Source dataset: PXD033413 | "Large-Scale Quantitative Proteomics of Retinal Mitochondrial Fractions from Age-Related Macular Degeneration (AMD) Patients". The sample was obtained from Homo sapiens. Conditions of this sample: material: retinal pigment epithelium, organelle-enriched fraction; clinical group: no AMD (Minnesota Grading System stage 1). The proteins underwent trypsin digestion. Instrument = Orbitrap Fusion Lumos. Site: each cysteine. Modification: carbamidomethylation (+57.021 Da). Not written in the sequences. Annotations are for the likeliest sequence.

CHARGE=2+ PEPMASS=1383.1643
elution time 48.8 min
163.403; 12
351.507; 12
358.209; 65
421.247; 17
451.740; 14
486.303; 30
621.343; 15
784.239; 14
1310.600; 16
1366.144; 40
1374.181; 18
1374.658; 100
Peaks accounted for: y4+ 358.209, y5+ +K 486.303, y25-NH3++ 1310.600, b4-NH3+ 421.247, b6-H2O+ 621.343, precursor-H2O++ 1374.181, precursor-NH3++ 1374.658
Potential peptides:
* QPIVSNPCGTNNGGCSHLCLIKPGGK | toss-up, 60%
* none of these | toss-up, 40%
Precursor neutral mass: 2764.314 Da